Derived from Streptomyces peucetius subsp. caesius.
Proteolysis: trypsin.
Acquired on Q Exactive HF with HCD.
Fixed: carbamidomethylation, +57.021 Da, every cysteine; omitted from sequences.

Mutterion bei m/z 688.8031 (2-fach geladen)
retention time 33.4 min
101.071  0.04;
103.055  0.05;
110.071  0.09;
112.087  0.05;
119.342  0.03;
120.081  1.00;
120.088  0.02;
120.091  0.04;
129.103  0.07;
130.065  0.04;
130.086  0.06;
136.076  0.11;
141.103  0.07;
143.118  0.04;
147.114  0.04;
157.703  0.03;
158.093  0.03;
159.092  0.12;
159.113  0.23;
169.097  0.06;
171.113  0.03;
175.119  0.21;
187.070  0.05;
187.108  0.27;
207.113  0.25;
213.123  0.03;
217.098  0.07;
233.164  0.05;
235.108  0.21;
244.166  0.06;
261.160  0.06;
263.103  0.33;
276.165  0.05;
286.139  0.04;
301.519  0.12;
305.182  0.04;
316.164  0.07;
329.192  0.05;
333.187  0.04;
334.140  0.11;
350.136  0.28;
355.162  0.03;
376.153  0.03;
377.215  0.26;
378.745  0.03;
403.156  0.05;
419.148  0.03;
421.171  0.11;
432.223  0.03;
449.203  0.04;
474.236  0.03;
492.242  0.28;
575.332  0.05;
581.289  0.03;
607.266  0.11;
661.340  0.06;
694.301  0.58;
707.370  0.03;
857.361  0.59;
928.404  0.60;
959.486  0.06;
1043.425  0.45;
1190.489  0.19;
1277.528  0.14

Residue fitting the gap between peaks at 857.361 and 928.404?
Gap: 71.043 | Match: alanine (A) | Residue mass: 71.037

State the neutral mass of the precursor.
That works out to 1375.592 Da: (m/z − 1.00728) × 2.

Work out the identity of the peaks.
175.119 y1, 276.165 y2, 377.215 y3, 492.242 y4, 607.266 y5, 694.301 y6, 857.361 y7, 928.404 y8, 1043.425 y9, 1190.489 y10, 1277.528 y11, 187.108 b2, 449.203 b4, 158.093 y1-NH3, 474.236 y4-H2O, 169.097 b2-H2O, 316.164 b3-H2O, 159.113 a2, 187.070 DA internal, 207.113 SF-CO internal, 217.098 SF-H2O internal, 235.108 SF internal, 263.103 FD internal, 334.140 FDA internal, 350.136 SFD internal, 421.171 SFDA internal, 112.087 imm(R-NH3), 120.081 imm(F), 136.076 imm(Y)

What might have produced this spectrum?
VSFDAYSDDTTR
Estimated probability: 99%

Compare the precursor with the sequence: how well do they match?
The mass error is +1.8 ppm, as the calculated m/z is 688.8019.

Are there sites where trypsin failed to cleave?
None present.

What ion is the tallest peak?
The peak at m/z 120.081 comes from imm(F), that is, the immonium ion of phenylalanine.